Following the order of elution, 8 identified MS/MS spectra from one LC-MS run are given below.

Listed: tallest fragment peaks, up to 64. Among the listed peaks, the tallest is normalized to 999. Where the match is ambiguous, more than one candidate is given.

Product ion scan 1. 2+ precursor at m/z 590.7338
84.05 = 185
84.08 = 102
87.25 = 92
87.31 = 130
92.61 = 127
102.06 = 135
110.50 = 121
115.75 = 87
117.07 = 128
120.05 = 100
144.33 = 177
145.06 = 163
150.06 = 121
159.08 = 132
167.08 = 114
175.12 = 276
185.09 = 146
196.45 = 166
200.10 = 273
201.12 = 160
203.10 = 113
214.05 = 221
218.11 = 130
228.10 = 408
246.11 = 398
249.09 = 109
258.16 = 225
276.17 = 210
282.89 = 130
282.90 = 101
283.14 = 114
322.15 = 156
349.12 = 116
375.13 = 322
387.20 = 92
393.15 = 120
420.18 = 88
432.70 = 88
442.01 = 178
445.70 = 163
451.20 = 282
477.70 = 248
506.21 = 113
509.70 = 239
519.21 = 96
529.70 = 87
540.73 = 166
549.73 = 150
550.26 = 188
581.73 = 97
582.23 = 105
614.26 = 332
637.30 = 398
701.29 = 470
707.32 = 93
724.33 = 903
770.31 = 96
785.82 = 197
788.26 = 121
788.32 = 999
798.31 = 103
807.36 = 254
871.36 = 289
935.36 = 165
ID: SGTM(ox)SSYEM(ox)R
Match confidence: confident, 99%
Residues the ladder does not order: S1-G2
Annotated peaks:
84.05 = 185 (immonium E-H2O)
84.08 = 102 (n/a)
87.25 = 92 (n/a)
87.31 = 130 (n/a)
92.61 = 127 (n/a)
102.06 = 135 (immonium E)
110.50 = 121 (n/a)
115.75 = 87 (n/a)
117.07 = 128 (a2+)
120.05 = 100 (n/a)
144.33 = 177 (n/a)
145.06 = 163 (b2+)
150.06 = 121 (n/a)
159.08 = 132 (n/a)
167.08 = 114 (n/a)
175.12 = 276 (y1+)
185.09 = 146 (n/a)
196.45 = 166 (n/a)
200.10 = 273 (n/a)
201.12 = 160 (n/a)
203.10 = 113 (n/a)
214.05 = 221 (n/a)
218.11 = 130 (a3+)
228.10 = 408 (b3-H2O+)
246.11 = 398 (b3+)
249.09 = 109 (n/a)
258.16 = 225 (y2-CH4SO+)
276.17 = 210 (n/a)
282.89 = 130 (n/a)
282.90 = 101 (n/a)
283.14 = 114 (n/a)
322.15 = 156 (y2+)
349.12 = 116 (n/a)
375.13 = 322 (b4-H2O+)
387.20 = 92 (y3-CH4SO+)
393.15 = 120 (b4+)
420.18 = 88 (n/a)
432.70 = 88 (n/a)
442.01 = 178 (n/a)
445.70 = 163 (n/a)
451.20 = 282 (y3+)
477.70 = 248 (n/a)
506.21 = 113 (n/a)
509.70 = 239 (y8-H2O++)
519.21 = 96 (n/a)
529.70 = 87 (n/a)
540.73 = 166 (n/a)
549.73 = 150 (n/a)
550.26 = 188 (y4-CH4SO+)
581.73 = 97 (p-H2O++)
582.23 = 105 (p-H2O++ 13C)
614.26 = 332 (y4+)
637.30 = 398 (y5-CH4SO+)
701.29 = 470 (y5+)
707.32 = 93 (n/a)
724.33 = 903 (y6-CH4SO+)
770.31 = 96 (y6-H2O+)
785.82 = 197 (n/a)
788.26 = 121 (n/a)
788.32 = 999 (y6+)
798.31 = 103 (n/a)
807.36 = 254 (n/a)
871.36 = 289 (y7-CH4SO+)
935.36 = 165 (y7+)

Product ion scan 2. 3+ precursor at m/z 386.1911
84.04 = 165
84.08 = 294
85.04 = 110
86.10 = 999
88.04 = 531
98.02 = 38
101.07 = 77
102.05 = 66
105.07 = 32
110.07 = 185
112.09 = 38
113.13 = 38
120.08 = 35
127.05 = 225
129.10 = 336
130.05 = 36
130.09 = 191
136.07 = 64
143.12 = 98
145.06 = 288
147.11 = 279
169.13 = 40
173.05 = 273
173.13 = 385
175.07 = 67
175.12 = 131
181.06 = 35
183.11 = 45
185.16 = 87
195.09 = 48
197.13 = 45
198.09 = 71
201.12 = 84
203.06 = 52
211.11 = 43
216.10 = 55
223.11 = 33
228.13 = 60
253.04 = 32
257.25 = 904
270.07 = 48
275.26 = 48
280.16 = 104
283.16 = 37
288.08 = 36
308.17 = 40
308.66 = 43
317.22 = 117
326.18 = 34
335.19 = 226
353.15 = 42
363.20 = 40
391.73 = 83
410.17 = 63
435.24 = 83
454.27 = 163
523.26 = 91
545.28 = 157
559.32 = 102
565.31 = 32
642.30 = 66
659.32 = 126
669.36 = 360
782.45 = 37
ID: DGDSLSQHGIK
Match confidence: confident, 99%
Taxon: Sparus aurata | Residues the ladder does not order: D1-G2, S6-Q7, G9-I10
Annotated peaks:
84.04 = 165 (immonium Q-NH3)
84.08 = 294 (immonium K-NH3)
85.04 = 110 (n/a)
86.10 = 999 (immonium L/I)
88.04 = 531 (a1+)
98.02 = 38 (n/a)
101.07 = 77 (immonium Q)
102.05 = 66 (n/a)
105.07 = 32 (n/a)
110.07 = 185 (immonium H)
112.09 = 38 (n/a)
113.13 = 38 (n/a)
120.08 = 35 (n/a)
127.05 = 225 (n/a)
129.10 = 336 (y1-H2O+)
130.05 = 36 (n/a)
130.09 = 191 (y1-NH3+)
136.07 = 64 (n/a)
143.12 = 98 (n/a)
145.06 = 288 (a2+)
147.11 = 279 (y1+)
169.13 = 40 (n/a)
173.05 = 273 (b2+)
173.13 = 385 (int. SL-CO)
175.07 = 67 (int. DS-CO)
175.12 = 131 (n/a)
181.06 = 35 (n/a)
183.11 = 45 (int. SL-H2O)
185.16 = 87 (n/a)
195.09 = 48 (int. HG)
197.13 = 45 (n/a)
198.09 = 71 (int. SQ-H2O)
201.12 = 84 (int. SL)
203.06 = 52 (int. DS)
211.11 = 43 (n/a)
216.10 = 55 (int. SQ)
223.11 = 33 (n/a)
228.13 = 60 (n/a)
253.04 = 32 (n/a)
257.25 = 904 (n/a)
270.07 = 48 (b3-H2O+)
275.26 = 48 (n/a)
280.16 = 104 (n/a)
283.16 = 37 (y5-NH3++)
288.08 = 36 (b3+)
308.17 = 40 (int. HGI)
308.66 = 43 (n/a)
317.22 = 117 (y3+)
326.18 = 34 (y6-H2O++)
335.19 = 226 (y6++)
353.15 = 42 (int. SQH)
363.20 = 40 (n/a)
391.73 = 83 (y7++)
410.17 = 63 (int. SQHG)
435.24 = 83 (y8++)
454.27 = 163 (y4+)
523.26 = 91 (n/a)
545.28 = 157 (n/a)
559.32 = 102 (n/a)
565.31 = 32 (y5-NH3+)
642.30 = 66 (n/a)
659.32 = 126 (n/a)
669.36 = 360 (y6+)
782.45 = 37 (y7+)

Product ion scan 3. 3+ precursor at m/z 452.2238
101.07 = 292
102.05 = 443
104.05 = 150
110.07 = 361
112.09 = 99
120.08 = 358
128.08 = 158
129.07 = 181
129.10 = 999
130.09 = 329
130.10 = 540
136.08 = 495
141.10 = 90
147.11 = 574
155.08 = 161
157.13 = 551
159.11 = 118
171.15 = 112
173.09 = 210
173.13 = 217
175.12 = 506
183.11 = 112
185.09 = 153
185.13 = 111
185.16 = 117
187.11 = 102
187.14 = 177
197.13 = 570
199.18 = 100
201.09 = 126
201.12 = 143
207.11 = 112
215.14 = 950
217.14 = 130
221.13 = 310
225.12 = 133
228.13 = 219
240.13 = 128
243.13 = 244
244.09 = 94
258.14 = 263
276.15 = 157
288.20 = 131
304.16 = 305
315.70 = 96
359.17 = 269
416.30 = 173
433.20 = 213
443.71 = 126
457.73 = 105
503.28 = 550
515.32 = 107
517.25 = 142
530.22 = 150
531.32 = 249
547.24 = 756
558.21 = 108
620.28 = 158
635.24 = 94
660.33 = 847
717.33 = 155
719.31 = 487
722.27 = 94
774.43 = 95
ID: QEHEQSLGGIEK
Match confidence: probable, 90%
Taxon: Sparus aurata | Residues the ladder does not order: Q1-L7, G8-I10
Annotated peaks:
101.07 = 292 (a1+)
102.05 = 443 (immonium E)
104.05 = 150 (n/a)
110.07 = 361 (immonium H)
112.09 = 99 (n/a)
120.08 = 358 (n/a)
128.08 = 158 (n/a)
129.07 = 181 (n/a)
129.10 = 999 (y1-H2O+)
130.09 = 329 (y1-NH3+)
130.10 = 540 (n/a)
136.08 = 495 (n/a)
141.10 = 90 (n/a)
147.11 = 574 (y1+)
155.08 = 161 (n/a)
157.13 = 551 (n/a)
159.11 = 118 (n/a)
171.15 = 112 (n/a)
173.09 = 210 (n/a)
173.13 = 217 (n/a)
175.12 = 506 (n/a)
183.11 = 112 (n/a)
185.09 = 153 (n/a)
185.13 = 111 (n/a)
185.16 = 117 (n/a)
187.11 = 102 (n/a)
187.14 = 177 (n/a)
197.13 = 570 (n/a)
199.18 = 100 (n/a)
201.09 = 126 (n/a)
201.12 = 143 (n/a)
207.11 = 112 (n/a)
215.14 = 950 (n/a)
217.14 = 130 (n/a)
221.13 = 310 (n/a)
225.12 = 133 (n/a)
228.13 = 219 (n/a)
240.13 = 128 (n/a)
243.13 = 244 (n/a)
244.09 = 94 (n/a)
258.14 = 263 (y2-H2O+)
276.15 = 157 (y2+)
288.20 = 131 (n/a)
304.16 = 305 (n/a)
315.70 = 96 (n/a)
359.17 = 269 (n/a)
416.30 = 173 (n/a)
433.20 = 213 (n/a)
443.71 = 126 (n/a)
457.73 = 105 (n/a)
503.28 = 550 (y5+)
515.32 = 107 (n/a)
517.25 = 142 (n/a)
530.22 = 150 (n/a)
531.32 = 249 (n/a)
547.24 = 756 (n/a)
558.21 = 108 (n/a)
620.28 = 158 (n/a)
635.24 = 94 (b5-NH3+)
660.33 = 847 (n/a)
717.33 = 155 (n/a)
719.31 = 487 (n/a)
722.27 = 94 (b6-NH3+)
774.43 = 95 (n/a)

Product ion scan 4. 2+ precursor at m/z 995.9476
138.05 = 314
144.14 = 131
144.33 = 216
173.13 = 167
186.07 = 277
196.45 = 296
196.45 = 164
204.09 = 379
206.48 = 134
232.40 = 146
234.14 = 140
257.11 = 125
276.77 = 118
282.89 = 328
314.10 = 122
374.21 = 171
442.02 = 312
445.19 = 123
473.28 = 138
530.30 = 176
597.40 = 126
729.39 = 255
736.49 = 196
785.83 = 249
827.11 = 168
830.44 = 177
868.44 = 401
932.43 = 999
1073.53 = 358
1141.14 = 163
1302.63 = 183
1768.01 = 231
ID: TVEDDETQQDTGAAGVAQR
Match confidence: probable, 90%
Taxon: Sparus aurata | Residues the ladder does not order: T1-D4, D5-E6, T7-Q8, Q9-D10, G12-A14, A17-R19
Annotated peaks:
138.05 = 314 (n/a)
144.14 = 131 (n/a)
144.33 = 216 (n/a)
173.13 = 167 (a2+)
186.07 = 277 (n/a)
196.45 = 296 (n/a)
196.45 = 164 (n/a)
204.09 = 379 (n/a)
206.48 = 134 (n/a)
232.40 = 146 (n/a)
234.14 = 140 (n/a)
257.11 = 125 (n/a)
276.77 = 118 (n/a)
282.89 = 328 (n/a)
314.10 = 122 (n/a)
374.21 = 171 (y3+)
442.02 = 312 (n/a)
445.19 = 123 (b4+)
473.28 = 138 (y4+)
530.30 = 176 (y5+)
597.40 = 126 (n/a)
729.39 = 255 (y8+)
736.49 = 196 (n/a)
785.83 = 249 (n/a)
827.11 = 168 (n/a)
830.44 = 177 (y9+)
868.44 = 401 (n/a)
932.43 = 999 (n/a)
1073.53 = 358 (y11+)
1141.14 = 163 (n/a)
1302.63 = 183 (y13+)
1768.01 = 231 (n/a)

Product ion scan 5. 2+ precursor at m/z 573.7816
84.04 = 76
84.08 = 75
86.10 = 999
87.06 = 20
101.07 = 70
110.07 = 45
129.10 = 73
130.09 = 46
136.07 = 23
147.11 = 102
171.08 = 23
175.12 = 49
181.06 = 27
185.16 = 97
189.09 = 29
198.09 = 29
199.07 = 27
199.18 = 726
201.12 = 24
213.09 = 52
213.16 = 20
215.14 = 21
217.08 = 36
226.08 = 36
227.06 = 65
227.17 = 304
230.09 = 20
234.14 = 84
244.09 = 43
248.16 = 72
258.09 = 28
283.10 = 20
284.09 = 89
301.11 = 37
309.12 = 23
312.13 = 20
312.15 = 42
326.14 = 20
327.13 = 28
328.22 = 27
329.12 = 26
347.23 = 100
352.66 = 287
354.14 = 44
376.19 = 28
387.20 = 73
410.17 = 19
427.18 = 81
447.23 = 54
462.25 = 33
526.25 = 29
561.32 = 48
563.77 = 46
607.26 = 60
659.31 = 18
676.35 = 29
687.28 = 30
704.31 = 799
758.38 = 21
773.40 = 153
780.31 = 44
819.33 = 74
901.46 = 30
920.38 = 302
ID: LITDPC(cam)ASNR
Match confidence: confident, 99%
Residues the ladder does not order: S8-N9
Annotated peaks:
84.04 = 76 (n/a)
84.08 = 75 (n/a)
86.10 = 999 (immonium L/I)
87.06 = 20 (immonium N)
101.07 = 70 (n/a)
110.07 = 45 (n/a)
129.10 = 73 (n/a)
130.09 = 46 (n/a)
136.07 = 23 (n/a)
147.11 = 102 (n/a)
171.08 = 23 (n/a)
175.12 = 49 (y1+)
181.06 = 27 (n/a)
185.16 = 97 (n/a)
189.09 = 29 (int. TD-CO)
198.09 = 29 (n/a)
199.07 = 27 (int. TD-H2O)
199.18 = 726 (a2+)
201.12 = 24 (n/a)
213.09 = 52 (int. DP)
213.16 = 20 (n/a)
215.14 = 21 (int. IT)
217.08 = 36 (int. TD)
226.08 = 36 (n/a)
227.06 = 65 (n/a)
227.17 = 304 (b2+)
230.09 = 20 (int. PC(cam)-CO)
234.14 = 84 (n/a)
244.09 = 43 (n/a)
248.16 = 72 (n/a)
258.09 = 28 (int. PC(cam))
283.10 = 20 (n/a)
284.09 = 89 (n/a)
301.11 = 37 (n/a)
309.12 = 23 (n/a)
312.13 = 20 (n/a)
312.15 = 42 (n/a)
326.14 = 20 (n/a)
327.13 = 28 (n/a)
328.22 = 27 (b3+)
329.12 = 26 (int. PC(cam)A)
347.23 = 100 (n/a)
352.66 = 287 (y6++)
354.14 = 44 (n/a)
376.19 = 28 (y3+)
387.20 = 73 (n/a)
410.17 = 19 (y7++)
427.18 = 81 (n/a)
447.23 = 54 (y4+)
462.25 = 33 (n/a)
526.25 = 29 (n/a)
561.32 = 48 (n/a)
563.77 = 46 (n/a)
607.26 = 60 (y5+)
659.31 = 18 (n/a)
676.35 = 29 (n/a)
687.28 = 30 (y6-NH3+)
704.31 = 799 (y6+)
758.38 = 21 (n/a)
773.40 = 153 (n/a)
780.31 = 44 (n/a)
819.33 = 74 (y7+)
901.46 = 30 (n/a)
920.38 = 302 (y8+)

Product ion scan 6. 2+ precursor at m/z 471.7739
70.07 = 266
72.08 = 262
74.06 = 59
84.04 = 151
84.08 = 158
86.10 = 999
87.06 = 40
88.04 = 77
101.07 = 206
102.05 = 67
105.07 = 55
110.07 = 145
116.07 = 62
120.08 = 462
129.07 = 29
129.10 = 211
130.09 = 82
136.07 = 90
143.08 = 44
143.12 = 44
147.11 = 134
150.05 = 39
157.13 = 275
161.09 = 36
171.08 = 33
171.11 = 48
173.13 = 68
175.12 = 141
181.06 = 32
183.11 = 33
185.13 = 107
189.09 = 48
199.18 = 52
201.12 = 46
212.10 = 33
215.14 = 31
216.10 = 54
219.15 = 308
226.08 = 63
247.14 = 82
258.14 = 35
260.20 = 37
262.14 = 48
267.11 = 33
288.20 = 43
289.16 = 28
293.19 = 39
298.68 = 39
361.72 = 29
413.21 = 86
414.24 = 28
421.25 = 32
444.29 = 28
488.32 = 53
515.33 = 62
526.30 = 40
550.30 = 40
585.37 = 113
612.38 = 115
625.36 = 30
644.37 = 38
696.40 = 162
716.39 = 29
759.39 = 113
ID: FVAVLHEK
Match confidence: confident, 99%
Taxon: Sparus aurata | Residues the ladder does not order: F1-V2, H6-E7
Annotated peaks:
70.07 = 266 (n/a)
72.08 = 262 (immonium V)
74.06 = 59 (n/a)
84.04 = 151 (immonium E-H2O)
84.08 = 158 (immonium K-NH3)
86.10 = 999 (immonium L/I)
87.06 = 40 (n/a)
88.04 = 77 (n/a)
101.07 = 206 (n/a)
102.05 = 67 (immonium E)
105.07 = 55 (n/a)
110.07 = 145 (immonium H)
116.07 = 62 (n/a)
120.08 = 462 (immonium F)
129.07 = 29 (n/a)
129.10 = 211 (y1-H2O+)
130.09 = 82 (y1-NH3+)
136.07 = 90 (n/a)
143.08 = 44 (n/a)
143.12 = 44 (int. VA-CO)
147.11 = 134 (y1+)
150.05 = 39 (n/a)
157.13 = 275 (n/a)
161.09 = 36 (n/a)
171.08 = 33 (n/a)
171.11 = 48 (int. VA)
173.13 = 68 (n/a)
175.12 = 141 (n/a)
181.06 = 32 (n/a)
183.11 = 33 (n/a)
185.13 = 107 (n/a)
189.09 = 48 (n/a)
199.18 = 52 (n/a)
201.12 = 46 (n/a)
212.10 = 33 (n/a)
215.14 = 31 (n/a)
216.10 = 54 (n/a)
219.15 = 308 (a2+)
226.08 = 63 (n/a)
247.14 = 82 (b2+)
258.14 = 35 (y2-H2O+)
260.20 = 37 (n/a)
262.14 = 48 (n/a)
267.11 = 33 (int. HE)
288.20 = 43 (n/a)
289.16 = 28 (n/a)
293.19 = 39 (n/a)
298.68 = 39 (n/a)
361.72 = 29 (n/a)
413.21 = 86 (y3+)
414.24 = 28 (n/a)
421.25 = 32 (int. AVLH)
444.29 = 28 (n/a)
488.32 = 53 (n/a)
515.33 = 62 (n/a)
526.30 = 40 (y4+)
550.30 = 40 (n/a)
585.37 = 113 (n/a)
612.38 = 115 (n/a)
625.36 = 30 (y5+)
644.37 = 38 (n/a)
696.40 = 162 (y6+)
716.39 = 29 (n/a)
759.39 = 113 (n/a)

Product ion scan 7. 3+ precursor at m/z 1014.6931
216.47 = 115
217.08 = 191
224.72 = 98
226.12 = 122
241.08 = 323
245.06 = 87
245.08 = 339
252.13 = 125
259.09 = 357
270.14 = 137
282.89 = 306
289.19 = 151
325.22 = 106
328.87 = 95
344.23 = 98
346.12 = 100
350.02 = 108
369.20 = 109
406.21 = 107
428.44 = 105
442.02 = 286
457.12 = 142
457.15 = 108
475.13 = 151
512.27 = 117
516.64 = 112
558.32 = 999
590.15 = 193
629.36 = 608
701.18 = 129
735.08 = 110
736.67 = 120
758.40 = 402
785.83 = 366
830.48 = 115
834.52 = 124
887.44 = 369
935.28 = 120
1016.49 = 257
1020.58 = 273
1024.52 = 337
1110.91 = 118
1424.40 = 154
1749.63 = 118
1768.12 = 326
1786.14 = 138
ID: EESEEDDDDEDDEDDDEEEEAPATAAK
Match confidence: probable, 90%
Taxon: Sparus aurata | Residues the ladder does not order: E4-E17, P22-T24, A25-K27
Annotated peaks:
216.47 = 115 (n/a)
217.08 = 191 (n/a)
224.72 = 98 (n/a)
226.12 = 122 (n/a)
241.08 = 323 (b2-H2O+)
245.06 = 87 (n/a)
245.08 = 339 (n/a)
252.13 = 125 (int. PAT-H2O)
259.09 = 357 (b2+)
270.14 = 137 (int. PAT)
282.89 = 306 (n/a)
289.19 = 151 (y3+)
325.22 = 106 (n/a)
328.87 = 95 (n/a)
344.23 = 98 (n/a)
346.12 = 100 (b3+)
350.02 = 108 (n/a)
369.20 = 109 (n/a)
406.21 = 107 (n/a)
428.44 = 105 (n/a)
442.02 = 286 (n/a)
457.12 = 142 (n/a)
457.15 = 108 (b4-H2O+)
475.13 = 151 (int. EDDD)
512.27 = 117 (n/a)
516.64 = 112 (n/a)
558.32 = 999 (y6+)
590.15 = 193 (n/a)
629.36 = 608 (y7+)
701.18 = 129 (n/a)
735.08 = 110 (n/a)
736.67 = 120 (n/a)
758.40 = 402 (y8+)
785.83 = 366 (n/a)
830.48 = 115 (n/a)
834.52 = 124 (n/a)
887.44 = 369 (y9+)
935.28 = 120 (n/a)
1016.49 = 257 (y10+)
1020.58 = 273 (n/a)
1024.52 = 337 (n/a)
1110.91 = 118 (n/a)
1424.40 = 154 (n/a)
1749.63 = 118 (n/a)
1768.12 = 326 (n/a)
1786.14 = 138 (n/a)

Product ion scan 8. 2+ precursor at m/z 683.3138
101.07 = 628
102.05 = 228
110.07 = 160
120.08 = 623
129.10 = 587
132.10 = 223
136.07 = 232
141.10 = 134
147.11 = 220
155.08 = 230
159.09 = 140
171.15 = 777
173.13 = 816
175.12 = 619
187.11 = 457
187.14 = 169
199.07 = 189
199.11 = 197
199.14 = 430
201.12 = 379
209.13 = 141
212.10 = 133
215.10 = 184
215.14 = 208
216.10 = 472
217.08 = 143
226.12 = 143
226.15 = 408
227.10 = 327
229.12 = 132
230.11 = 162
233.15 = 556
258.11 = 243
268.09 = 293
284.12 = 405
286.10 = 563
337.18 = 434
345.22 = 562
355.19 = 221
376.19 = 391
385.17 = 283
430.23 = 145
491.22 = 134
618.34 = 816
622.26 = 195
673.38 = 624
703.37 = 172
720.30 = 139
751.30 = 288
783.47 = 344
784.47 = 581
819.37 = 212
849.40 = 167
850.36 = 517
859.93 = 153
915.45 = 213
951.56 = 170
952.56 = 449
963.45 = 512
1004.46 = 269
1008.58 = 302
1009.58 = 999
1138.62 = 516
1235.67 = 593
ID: DTSVIVEMDNSR
Match confidence: probable, 90%
Residues the ladder does not order: D1-T2, S3-V4, N10-S11
Annotated peaks:
101.07 = 628 (n/a)
102.05 = 228 (immonium E)
110.07 = 160 (n/a)
120.08 = 623 (n/a)
129.10 = 587 (n/a)
132.10 = 223 (n/a)
136.07 = 232 (n/a)
141.10 = 134 (n/a)
147.11 = 220 (n/a)
155.08 = 230 (n/a)
159.09 = 140 (n/a)
171.15 = 777 (n/a)
173.13 = 816 (n/a)
175.12 = 619 (y1+)
187.11 = 457 (n/a)
187.14 = 169 (n/a)
199.07 = 189 (b2-H2O+)
199.11 = 197 (n/a)
199.14 = 430 (n/a)
201.12 = 379 (n/a)
209.13 = 141 (n/a)
212.10 = 133 (n/a)
215.10 = 184 (n/a)
215.14 = 208 (n/a)
216.10 = 472 (n/a)
217.08 = 143 (b2+)
226.12 = 143 (n/a)
226.15 = 408 (n/a)
227.10 = 327 (n/a)
229.12 = 132 (n/a)
230.11 = 162 (n/a)
233.15 = 556 (n/a)
258.11 = 243 (n/a)
268.09 = 293 (n/a)
284.12 = 405 (n/a)
286.10 = 563 (b3-H2O+)
337.18 = 434 (n/a)
345.22 = 562 (n/a)
355.19 = 221 (n/a)
376.19 = 391 (y3+)
385.17 = 283 (b4-H2O+)
430.23 = 145 (n/a)
491.22 = 134 (y4+)
618.34 = 816 (n/a)
622.26 = 195 (y5+)
673.38 = 624 (n/a)
703.37 = 172 (n/a)
720.30 = 139 (n/a)
751.30 = 288 (y6+)
783.47 = 344 (n/a)
784.47 = 581 (n/a)
819.37 = 212 (n/a)
849.40 = 167 (n/a)
850.36 = 517 (y7+)
859.93 = 153 (n/a)
915.45 = 213 (n/a)
951.56 = 170 (n/a)
952.56 = 449 (n/a)
963.45 = 512 (y8+)
1004.46 = 269 (n/a)
1008.58 = 302 (n/a)
1009.58 = 999 (n/a)
1138.62 = 516 (n/a)
1235.67 = 593 (n/a)
Further peaks fit a co-eluting peptide: KPEGPAPIIDAVR (2+), giving b2+ 226.15, y3+ 345.22, b3+ 355.19, y7+ 783.47, y9+ 951.56, y10+ 1008.58

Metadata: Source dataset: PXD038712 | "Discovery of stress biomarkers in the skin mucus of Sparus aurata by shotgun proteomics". Organism of origin: Sparus aurata. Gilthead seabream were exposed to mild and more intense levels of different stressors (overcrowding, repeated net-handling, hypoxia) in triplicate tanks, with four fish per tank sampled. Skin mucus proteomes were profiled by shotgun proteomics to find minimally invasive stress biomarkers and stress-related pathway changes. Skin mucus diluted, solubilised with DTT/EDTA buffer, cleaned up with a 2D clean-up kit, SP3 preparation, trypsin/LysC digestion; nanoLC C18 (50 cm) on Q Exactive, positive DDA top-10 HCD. Recorded for this sample: material: skin mucus; treatment: hypoxia. Proteolysis was carried out with trypsin. The experiment used Q Exactive as its mass spectrometer.